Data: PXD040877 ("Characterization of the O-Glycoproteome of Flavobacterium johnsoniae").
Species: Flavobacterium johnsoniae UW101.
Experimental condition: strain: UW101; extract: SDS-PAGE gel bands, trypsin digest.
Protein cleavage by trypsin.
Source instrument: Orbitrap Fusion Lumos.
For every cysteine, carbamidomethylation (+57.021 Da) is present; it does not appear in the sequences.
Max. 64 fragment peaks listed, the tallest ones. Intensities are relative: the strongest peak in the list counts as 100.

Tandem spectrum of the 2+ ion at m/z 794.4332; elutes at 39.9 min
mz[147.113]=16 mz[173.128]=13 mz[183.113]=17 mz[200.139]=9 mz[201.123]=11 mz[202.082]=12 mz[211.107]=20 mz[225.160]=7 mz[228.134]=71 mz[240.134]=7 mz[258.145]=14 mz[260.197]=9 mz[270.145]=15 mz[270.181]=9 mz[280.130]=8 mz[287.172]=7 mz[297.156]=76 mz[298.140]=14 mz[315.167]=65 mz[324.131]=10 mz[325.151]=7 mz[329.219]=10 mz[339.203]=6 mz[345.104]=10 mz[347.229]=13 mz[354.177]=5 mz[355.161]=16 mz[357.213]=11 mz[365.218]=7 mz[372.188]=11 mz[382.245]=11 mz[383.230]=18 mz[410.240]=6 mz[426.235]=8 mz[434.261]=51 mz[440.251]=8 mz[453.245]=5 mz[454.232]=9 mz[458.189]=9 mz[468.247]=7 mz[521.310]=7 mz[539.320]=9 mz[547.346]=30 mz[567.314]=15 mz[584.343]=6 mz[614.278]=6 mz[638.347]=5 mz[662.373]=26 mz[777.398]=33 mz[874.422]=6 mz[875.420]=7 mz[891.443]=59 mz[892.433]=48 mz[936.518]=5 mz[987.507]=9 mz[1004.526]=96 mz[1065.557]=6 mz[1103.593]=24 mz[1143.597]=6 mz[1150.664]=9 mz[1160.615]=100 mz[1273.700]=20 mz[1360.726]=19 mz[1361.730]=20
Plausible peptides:
  LNSLGVLNDDISSLK: 99%
Mods: none
Chemical formula: C68H118N18O25
Theoretical neutral mass: 1586.8516 Da
Backbone bonds with an ion: 13 of 14
Protein: Beta-1,3-glucanase-like protein Glycoside hydrolase family 64 (Fjoh_4176, A5FC90)
Organism: Flavobacterium johnsoniae
Order not fixed by the main ion series: L1-N2
Marked peaks: 147.11 is y1, 260.20 is y2, 347.23 is y3, 434.26 is y4, 547.35 is y5, 662.37 is y6, 777.40 is y7, 891.44 is y8, 1004.53 is y9, 1103.59 is y10, 1160.62 is y11, 1273.70 is y12, 1360.73 is y13, 228.13 is b2, 315.17 is b3, 584.34 is b6, 329.22 is y3-H2O, 874.42 is y8-NH3, 987.51 is y9-NH3, 1143.60 is y11-NH3, 211.11 is b2-NH3, 297.16 is b3-H2O, 298.14 is b3-NH3, 410.24 is b4-H2O, 468.25 is b5-NH3, 567.31 is b6-NH3, 200.14 is a2, 287.17 is a3, 173.13 is int(SL-CO), 183.11 is int(SL-H2O), 201.12 is int(SL), 202.08 is int(NS), 240.13 is int(SLG-H2O), 258.15 is int(SLG), 270.18 is int(LGV), 345.10 is int(NDD), 357.21 is int(SLGV), 372.19 is int(NSLG), 458.19 is int(LNDD), 1361.73 is y13 isotope